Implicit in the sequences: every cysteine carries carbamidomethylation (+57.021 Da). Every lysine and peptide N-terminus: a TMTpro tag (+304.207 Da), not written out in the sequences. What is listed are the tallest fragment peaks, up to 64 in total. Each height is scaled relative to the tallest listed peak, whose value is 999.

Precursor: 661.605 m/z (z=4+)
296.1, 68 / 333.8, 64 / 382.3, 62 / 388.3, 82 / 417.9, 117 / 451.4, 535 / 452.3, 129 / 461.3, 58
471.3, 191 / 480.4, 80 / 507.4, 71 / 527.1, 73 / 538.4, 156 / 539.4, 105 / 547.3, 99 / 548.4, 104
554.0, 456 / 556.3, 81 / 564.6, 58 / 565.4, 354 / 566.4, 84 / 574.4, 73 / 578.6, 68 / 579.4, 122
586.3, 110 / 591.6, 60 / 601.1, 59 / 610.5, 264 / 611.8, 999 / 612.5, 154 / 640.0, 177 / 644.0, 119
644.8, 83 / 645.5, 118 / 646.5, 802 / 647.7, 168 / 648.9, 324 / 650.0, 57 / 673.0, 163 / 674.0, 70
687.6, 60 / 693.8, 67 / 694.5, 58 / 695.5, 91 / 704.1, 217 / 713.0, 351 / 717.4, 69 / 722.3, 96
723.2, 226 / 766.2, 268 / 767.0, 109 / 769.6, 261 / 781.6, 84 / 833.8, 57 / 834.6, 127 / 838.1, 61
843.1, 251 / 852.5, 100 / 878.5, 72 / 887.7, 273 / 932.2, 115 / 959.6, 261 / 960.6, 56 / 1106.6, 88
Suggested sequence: LEVPSEFLQDETVADTNK (confident, 99%)
Protein: Intraflagellar transport protein 81 homolog (IFT81, Q8WYA0)
Protein positions: 125-142
Precursor neutral mass: 2642.391 Da
Order not fixed by the main ion series: L1-E2, P4-E6, T12-V13
Explained peaks:
451.4,y1
565.4,y2
333.8,y3(2+)
781.6,y4
852.5,y5
527.1,y7(2+)
591.6,y8(2+)
648.9,y9(2+)
713.0,y10(2+)
769.6,y11(2+)
843.1,y12(2+)
547.3,b2
646.5,b3
959.6,b6
1106.6,b7
554.0,b7(2+)
932.2,b14(2+)
548.4,y2-17
640.0,y9-18(2+)
723.2,b10-18(2+)
838.1,b12-18(2+)
887.7,b13-18(2+)
452.3,y1 M+1
566.4,y2 M+1
960.6,b6 M+1

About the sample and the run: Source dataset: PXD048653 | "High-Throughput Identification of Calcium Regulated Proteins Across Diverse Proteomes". The sample comes from Homo sapiens. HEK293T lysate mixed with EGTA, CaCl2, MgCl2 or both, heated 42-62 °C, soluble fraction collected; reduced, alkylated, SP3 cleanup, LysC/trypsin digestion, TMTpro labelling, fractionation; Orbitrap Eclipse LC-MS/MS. Conditions of this sample: strain: HEK293T; material: cell lysate, soluble fraction after heating; treatment: thermal gradient 42-62 °C (PISA); fraction: 2. The protease used was trypsin. Spectra were recorded on Orbitrap Eclipse using CID fragmentation. Low-resolution MS/MS; allow 0.5 m/z on fragment masses.